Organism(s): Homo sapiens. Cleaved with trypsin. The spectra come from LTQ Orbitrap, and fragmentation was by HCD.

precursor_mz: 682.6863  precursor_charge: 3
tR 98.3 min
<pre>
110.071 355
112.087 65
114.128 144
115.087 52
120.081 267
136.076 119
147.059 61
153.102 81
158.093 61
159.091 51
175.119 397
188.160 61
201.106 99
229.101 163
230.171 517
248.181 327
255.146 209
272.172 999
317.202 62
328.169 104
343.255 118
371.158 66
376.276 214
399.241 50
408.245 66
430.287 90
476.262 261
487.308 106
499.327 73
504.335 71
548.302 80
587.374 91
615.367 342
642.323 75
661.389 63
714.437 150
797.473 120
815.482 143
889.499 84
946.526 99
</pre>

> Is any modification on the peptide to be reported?
Yep: a TMT 6/10/11-plex tag on the N-terminus.

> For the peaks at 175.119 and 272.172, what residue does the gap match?
That is a gap of 97.053, so it matches proline (P) (residue mass 97.053).

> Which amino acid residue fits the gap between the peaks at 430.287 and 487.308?
A residue mass of 57.021, that of glycine (G), matches the observed gap of 57.021.

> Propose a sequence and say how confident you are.
(+229.16)-SIGQVTMPMVMPSADPR, 0.99

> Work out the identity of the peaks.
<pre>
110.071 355 unassigned
112.087 65 imm. R-NH3
114.128 144 unassigned
115.087 52 unassigned
120.081 267 unassigned
136.076 119 unassigned
147.059 61 unassigned
153.102 81 unassigned
158.093 61 y1-NH3
159.091 51 unassigned
175.119 397 y1
188.160 61 unassigned
201.106 99 int MP-CO
229.101 163 int MP
230.171 517 whole tag
248.181 327 unassigned
255.146 209 y2-NH3
272.172 999 y2
317.202 62 b1
328.169 104 int PMV
343.255 118 unassigned
371.158 66 int PSAD
376.276 214 unassigned
399.241 50 unassigned
408.245 66 unassigned
430.287 90 b2
476.262 261 unassigned
487.308 106 b3
499.327 73 unassigned
504.335 71 unassigned
548.302 80 unassigned
587.374 91 a4
615.367 342 b4
642.323 75 y6
661.389 63 unassigned
714.437 150 b5
797.473 120 b6-H2O
815.482 143 b6
889.499 84 unassigned
946.526 99 b7
</pre>

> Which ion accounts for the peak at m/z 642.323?
m/z 642.323 is due to y6, that is, the last 6 residues (PSADPR), charge 1+.

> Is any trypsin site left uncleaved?
Zero missed sites.

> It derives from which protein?
RING finger protein 214 (RNF214, Q8ND24), residues 466 to 482.